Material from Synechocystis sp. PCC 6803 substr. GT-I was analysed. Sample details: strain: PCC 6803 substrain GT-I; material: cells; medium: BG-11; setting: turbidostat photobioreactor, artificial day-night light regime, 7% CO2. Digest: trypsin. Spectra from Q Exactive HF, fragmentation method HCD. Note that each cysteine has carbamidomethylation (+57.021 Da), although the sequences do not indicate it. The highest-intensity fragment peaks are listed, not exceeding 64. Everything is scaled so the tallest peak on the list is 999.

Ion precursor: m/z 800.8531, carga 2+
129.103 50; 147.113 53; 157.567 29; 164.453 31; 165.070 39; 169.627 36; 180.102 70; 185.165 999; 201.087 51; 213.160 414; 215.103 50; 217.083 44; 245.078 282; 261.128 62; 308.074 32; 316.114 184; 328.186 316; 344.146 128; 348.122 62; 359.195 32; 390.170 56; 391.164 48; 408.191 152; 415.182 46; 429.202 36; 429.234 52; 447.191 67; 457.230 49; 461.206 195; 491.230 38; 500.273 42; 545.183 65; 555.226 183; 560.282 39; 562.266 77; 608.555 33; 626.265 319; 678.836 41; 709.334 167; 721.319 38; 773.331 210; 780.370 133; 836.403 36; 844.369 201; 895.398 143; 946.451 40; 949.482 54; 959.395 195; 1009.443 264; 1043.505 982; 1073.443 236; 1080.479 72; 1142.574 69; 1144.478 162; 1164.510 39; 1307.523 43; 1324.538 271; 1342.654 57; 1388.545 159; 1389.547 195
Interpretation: IVDEANDAFAM(+15.99)NM(+15.99)K
Certainty: confident, 99%
Formula: C66H105N17O25S2
Calculated mass: 1599.6909 Da
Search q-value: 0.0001
Precursor neutral mass: 1599.692 Da
Labelled peaks:
147.113,y1
408.191,y3
555.226,y4
626.265,y5
773.331,y6
844.369,y7
959.395,y8
1073.443,y9
1144.478,y10
1388.545,y12
213.160,b2
328.186,b3
457.230,b4
129.103,y1-H2O
391.164,y3-NH3
491.230,y4-CH4SO
562.266,y5-CH4SO
709.334,y6-CH4SO
780.370,y7-CH4SO
895.398,y8-CH4SO
1009.443,y9-CH4SO
1080.479,y10-CH4SO
185.165,a2
429.234,a4
201.087,EA internal
215.103,VD internal
217.083,DE-CO internal
245.078,DE internal
316.114,DEA internal
344.146,VDE internal
415.182,VDEA internal
1389.547,y12 iso1